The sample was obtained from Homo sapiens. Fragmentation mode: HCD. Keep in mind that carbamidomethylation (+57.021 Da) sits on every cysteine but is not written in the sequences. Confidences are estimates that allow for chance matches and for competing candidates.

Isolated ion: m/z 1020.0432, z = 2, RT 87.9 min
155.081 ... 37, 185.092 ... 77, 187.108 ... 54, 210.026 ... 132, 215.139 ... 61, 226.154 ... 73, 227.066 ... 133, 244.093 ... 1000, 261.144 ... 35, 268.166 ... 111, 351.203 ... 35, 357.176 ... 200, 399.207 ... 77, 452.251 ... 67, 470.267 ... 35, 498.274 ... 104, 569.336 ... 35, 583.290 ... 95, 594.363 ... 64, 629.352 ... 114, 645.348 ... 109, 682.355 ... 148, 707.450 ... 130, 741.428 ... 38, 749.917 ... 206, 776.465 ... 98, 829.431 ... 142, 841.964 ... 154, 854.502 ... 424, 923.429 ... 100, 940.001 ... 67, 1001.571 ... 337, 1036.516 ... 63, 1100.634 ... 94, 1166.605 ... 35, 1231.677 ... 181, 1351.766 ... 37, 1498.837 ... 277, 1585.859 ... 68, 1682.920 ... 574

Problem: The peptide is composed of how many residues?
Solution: 19 residues long.

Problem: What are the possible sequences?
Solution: DQIPSPGLMVFPKPVTALE (confidence 99%)

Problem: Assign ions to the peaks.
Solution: 261.14: y2, 629.35: y6, 854.50: y8, 1001.57: y9, 1100.63: y10, 1231.68: y11, 1498.84: y14, 749.92: y14^2, 1585.86: y15, 1682.92: y16, 841.96: y16^2, 244.09: b2, 357.18: b3, 227.07: b2-NH3, 155.08: int(PG), 185.09: int(PS), 226.15: int(PK), 268.17: int(PGL), 399.21: int(PGLM), 452.25: int(PSPGL), 498.27: int(PGLMV), 583.29: int(PSPGLM), 594.36: int(PKPVTA), 645.35: int(PGLMVF)

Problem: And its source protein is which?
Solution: Sodium/potassium-transporting ATPase subunit beta-3 (ATP1B3, P54709), residues 74 to 92.

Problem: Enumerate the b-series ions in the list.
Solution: b2 and b3.